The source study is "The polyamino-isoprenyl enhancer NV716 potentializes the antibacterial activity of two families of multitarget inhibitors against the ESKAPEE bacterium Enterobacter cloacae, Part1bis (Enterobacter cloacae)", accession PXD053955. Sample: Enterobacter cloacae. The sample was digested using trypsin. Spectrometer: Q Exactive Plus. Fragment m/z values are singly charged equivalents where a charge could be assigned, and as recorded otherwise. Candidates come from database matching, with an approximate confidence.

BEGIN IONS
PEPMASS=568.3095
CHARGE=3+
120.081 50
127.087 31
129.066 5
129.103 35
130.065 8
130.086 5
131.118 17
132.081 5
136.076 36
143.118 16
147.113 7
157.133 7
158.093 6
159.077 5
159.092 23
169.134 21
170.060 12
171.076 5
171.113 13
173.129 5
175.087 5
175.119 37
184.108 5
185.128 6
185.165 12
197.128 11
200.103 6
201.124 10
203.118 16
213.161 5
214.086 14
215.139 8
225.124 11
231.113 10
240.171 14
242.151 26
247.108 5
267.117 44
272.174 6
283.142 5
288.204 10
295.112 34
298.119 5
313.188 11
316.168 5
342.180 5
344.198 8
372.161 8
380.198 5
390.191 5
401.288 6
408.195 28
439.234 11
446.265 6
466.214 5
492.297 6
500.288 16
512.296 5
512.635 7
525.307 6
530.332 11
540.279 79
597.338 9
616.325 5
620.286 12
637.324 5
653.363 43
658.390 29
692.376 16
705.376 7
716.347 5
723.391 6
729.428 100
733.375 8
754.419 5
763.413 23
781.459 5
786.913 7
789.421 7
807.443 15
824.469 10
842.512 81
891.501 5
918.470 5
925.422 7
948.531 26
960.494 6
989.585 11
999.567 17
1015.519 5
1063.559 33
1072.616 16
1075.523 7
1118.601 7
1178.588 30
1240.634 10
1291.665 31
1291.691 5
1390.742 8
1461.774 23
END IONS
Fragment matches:
| m/z | ion |
|---|---|
| 120.081 | imm F |
| 175.119 | y_1 |
| 1063.559 | y_10 |
| 1291.665 | y_12 |
| 1178.588 | y_11 |
| 948.531 | y_9 |
| 242.151 | b_2 |
| 763.413 | y_7 |
| 1461.774 | y_14 |
| 692.376 | y_6 |
| 313.188 | b_3 |
| 225.124 | b_2-NH3 |
| 1390.742 | y_13 |
| 786.913 | y_15-NH3(2+) |
| 492.297 | y_4 |
| 158.093 | y_1-NH3 |
| 891.501 | y_8 |
Interpretation: LQAVLDN[+0.9840]GKAAEIFGR (confidence 99%)
Mods: deamidation on N7
Molecular formula: C75H123N21O24
Bond coverage: 11 of 15
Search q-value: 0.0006
Neutral mass: 1701.907 Da
Stretches of unproven order: L1-Q2, A11-E12, I13-G15